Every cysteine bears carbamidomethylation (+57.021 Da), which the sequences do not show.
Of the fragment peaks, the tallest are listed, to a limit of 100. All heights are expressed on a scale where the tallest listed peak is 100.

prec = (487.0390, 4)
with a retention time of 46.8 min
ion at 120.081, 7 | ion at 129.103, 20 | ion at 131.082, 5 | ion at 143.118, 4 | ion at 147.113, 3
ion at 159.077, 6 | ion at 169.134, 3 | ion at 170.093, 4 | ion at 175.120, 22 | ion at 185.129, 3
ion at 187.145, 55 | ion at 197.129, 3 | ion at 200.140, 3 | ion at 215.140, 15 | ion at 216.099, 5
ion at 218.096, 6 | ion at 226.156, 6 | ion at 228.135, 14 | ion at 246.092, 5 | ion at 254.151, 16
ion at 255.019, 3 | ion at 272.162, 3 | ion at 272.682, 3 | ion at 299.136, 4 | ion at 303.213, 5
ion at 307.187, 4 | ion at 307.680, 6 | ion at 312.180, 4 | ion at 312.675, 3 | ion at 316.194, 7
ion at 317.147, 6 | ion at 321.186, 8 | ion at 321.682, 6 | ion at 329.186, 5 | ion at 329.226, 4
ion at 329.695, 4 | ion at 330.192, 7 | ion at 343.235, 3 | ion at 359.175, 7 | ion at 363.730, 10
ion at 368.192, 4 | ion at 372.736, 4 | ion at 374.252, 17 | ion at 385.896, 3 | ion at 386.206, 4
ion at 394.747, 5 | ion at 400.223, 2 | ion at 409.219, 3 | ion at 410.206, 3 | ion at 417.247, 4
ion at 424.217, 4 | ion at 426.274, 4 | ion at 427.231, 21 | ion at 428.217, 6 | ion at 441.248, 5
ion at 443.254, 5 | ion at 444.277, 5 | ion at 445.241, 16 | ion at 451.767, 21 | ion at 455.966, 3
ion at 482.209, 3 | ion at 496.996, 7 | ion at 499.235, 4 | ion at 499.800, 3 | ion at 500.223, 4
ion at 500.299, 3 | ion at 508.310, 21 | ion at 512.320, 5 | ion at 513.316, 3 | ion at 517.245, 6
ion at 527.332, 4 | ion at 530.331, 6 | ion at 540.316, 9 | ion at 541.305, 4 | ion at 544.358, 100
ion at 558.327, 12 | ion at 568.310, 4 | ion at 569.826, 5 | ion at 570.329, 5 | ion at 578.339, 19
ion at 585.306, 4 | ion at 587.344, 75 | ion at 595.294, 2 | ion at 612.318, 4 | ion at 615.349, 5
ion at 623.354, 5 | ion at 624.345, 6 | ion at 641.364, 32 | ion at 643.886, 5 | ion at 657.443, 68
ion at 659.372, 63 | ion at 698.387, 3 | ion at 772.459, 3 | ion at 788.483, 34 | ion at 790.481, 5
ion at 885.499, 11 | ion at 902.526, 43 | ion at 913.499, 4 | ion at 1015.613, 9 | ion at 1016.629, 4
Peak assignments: 175.120 is y1 +R; 303.213 is y2 +K; 374.252 is y3 +A; 544.358 is y5 +GL; 272.682 is y5(2+); 657.443 is y6 +L; 329.226 is y6(2+); 788.483 is y7 +M; 394.747 is y7(2+); 902.526 is y8 +N; 451.767 is y8(2+); 1015.613 is y9 +L; 508.310 is y9(2+); 587.344 is y11(2+) +GT; 643.886 is y12(2+) +I; 215.140 is b2 +TL; 343.235 is b3 +K; 558.327 is b5 +TN; 659.372 is b6 +T; 330.192 is b6(2+); 772.459 is b7 +I; 527.332 is y5-17; 885.499 is y8-17; 443.254 is y8-17(2+); 499.800 is y9-17(2+); 578.339 is y11-18(2+); 197.129 is b2-18; 426.274 is b4-18; 540.316 is b5-18; 541.305 is b5-17; 641.364 is b6-18; 321.186 is b6-18(2+); 913.499 is b9-17; 570.329 is b11-18(2+); 187.145 is a2; 530.331 is a5; 131.082 is int. GT-28; 159.077 is int. GT; 185.129 is int. LA; 200.140 is int. AK; 216.099 is int. TN; 218.096 is int. NM-28; 228.135 is int. LN; 246.092 is int. NM; 254.151 is int. TIG-18; 272.162 is int. TIG; 299.136 is int. TNT-18; 317.147 is int. TNT; 359.175 is int. LNM; 386.206 is int. NTIG; 445.241 is int. KTNT; 500.299 is y9-17(2+)+i
Likeliest peptide: TLKTNTIGTLNMLGLAKR (very high, 99%)
Error: +4.0 ppm; Bonds covered: 13 of 17; Organism: Homo sapiens; Measured neutral mass: 1944.127 Da

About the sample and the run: Sample: Homo sapiens. For digestion, trypsin was used. MS/MS fragmentation: HCD.